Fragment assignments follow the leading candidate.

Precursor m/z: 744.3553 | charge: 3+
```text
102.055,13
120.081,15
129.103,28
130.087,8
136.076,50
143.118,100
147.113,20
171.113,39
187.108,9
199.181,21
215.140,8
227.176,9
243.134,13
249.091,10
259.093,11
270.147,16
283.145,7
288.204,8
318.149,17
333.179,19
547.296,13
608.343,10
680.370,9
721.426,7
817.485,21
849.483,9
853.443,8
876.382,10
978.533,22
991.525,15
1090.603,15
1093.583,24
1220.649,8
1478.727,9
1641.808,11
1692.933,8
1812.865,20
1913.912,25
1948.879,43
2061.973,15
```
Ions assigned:
147.113: y1 +K
333.179: y3 +GE
608.343: y5 +FK
721.426: y6 +L
849.483: y7 +Q
978.533: y8 +E
1220.649: y10 +EI
1478.727: y12 +EE
1641.808: y13 +Y
1812.865: y15 +GN
1913.912: y16 +T
171.113: b2 +GI
318.149: b3 +M(ox)
129.103: y1-H2O
130.087: y1-NH3
143.118: a2
215.140: internal EI-CO
243.134: internal EI
249.091: internal M(ox)T
259.093: internal EE
102.055: imm. E
120.081: imm. F
136.076: imm. Y
What it could be:
- GIM(ox)TGNYEEEIEQLFKGEK | near certain
Modifications: oxidation on M3
Formula: C97H151N23O35S
Calculated monoisotopic mass: 2230.0464 Da
Error: -1.0 ppm
Share of listed intensity explained: 65%
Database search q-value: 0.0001
From protein: Methylthioribose-1-phosphate isomerase (mtnA, O31662)
Residues: 333-351
Species: Bacillus subtilis
Order not fixed by the main ion series: G1-I2, G5-N6, E10-I11, F15-K16, G17-E18

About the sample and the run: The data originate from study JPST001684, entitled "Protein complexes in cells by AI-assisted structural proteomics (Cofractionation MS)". The analysed material came from Bacillus subtilis subsp. subtilis str. 168. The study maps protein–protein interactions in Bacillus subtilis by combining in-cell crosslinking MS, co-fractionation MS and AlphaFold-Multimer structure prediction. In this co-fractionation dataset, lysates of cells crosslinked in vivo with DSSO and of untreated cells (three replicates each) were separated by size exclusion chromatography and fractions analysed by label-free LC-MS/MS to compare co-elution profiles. Sample conditions: strain: 168. The protease here was trypsin. Instrument of acquisition: Q Exactive.